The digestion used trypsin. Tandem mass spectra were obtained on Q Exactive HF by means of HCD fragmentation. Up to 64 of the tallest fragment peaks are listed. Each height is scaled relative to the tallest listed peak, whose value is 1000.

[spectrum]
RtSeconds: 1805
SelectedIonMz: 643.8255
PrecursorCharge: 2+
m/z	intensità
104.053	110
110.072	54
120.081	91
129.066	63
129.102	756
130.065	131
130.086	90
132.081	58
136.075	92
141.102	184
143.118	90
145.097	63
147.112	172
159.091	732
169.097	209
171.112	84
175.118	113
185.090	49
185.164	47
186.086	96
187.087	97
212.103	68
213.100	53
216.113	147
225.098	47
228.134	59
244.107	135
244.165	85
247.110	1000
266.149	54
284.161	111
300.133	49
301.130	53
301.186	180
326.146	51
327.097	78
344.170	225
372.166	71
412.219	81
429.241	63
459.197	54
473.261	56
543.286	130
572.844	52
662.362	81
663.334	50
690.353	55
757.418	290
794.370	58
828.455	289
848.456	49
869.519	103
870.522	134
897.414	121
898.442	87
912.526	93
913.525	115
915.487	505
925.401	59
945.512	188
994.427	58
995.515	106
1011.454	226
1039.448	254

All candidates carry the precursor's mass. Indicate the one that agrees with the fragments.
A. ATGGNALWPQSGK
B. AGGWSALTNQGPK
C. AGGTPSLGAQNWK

Best fit: B
Counting the matched b and y ions gives 1 for A, 12 for B and 3 for C.

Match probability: 99%
Labelled peaks:
- b(2), 129.066
- y(1)-18, 129.102
- y(1)-17, 130.086
- y(1), 147.112
- immonium W, 159.091
- b(3), 186.086
- y(2), 244.165
- y(3)-17, 284.161
- GGW internal, 301.130
- y(3), 301.186
- a(4), 344.170
- b(4), 372.166
- y(4)-17, 412.219
- y(4), 429.241
- b(5), 459.197
- y(5), 543.286
- y(7), 757.418
- y(8), 828.455
- y(9), 915.487